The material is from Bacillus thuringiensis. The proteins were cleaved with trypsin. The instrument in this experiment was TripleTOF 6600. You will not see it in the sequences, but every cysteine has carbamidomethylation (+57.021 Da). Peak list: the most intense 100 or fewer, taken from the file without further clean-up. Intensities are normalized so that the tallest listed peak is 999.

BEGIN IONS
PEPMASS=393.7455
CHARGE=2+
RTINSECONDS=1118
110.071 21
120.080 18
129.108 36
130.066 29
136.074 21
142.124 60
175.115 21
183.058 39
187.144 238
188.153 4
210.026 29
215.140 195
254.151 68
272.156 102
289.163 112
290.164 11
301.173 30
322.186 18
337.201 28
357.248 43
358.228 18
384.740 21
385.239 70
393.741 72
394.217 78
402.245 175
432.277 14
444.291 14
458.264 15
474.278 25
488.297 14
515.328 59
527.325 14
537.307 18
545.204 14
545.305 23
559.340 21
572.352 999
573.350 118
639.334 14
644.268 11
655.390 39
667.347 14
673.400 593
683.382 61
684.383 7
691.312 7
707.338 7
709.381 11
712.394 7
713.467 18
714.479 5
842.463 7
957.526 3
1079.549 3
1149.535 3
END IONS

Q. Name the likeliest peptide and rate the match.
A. ITGLLGGR (prob. 0.99)

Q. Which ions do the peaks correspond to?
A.
ion	m/z
y1	175.115
a2	187.144
b2	215.140
b3-H2O	254.151
b3	272.156
y3	289.163
y3 13C	290.164
y7++	337.201
a4	357.248
prec-H2O++	384.740
b4	385.239
prec++	393.741
y4	402.245
y5	515.328
y6	572.352
y6 13C	573.350
y7-H2O	655.390
y7	673.400

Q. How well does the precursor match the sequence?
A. +0.6 ppm, based on a calculated m/z of 393.7452.

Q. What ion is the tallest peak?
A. You are looking at y6 at m/z 572.352, which corresponds to the last 6 residues (GLLGGR), charge 1+.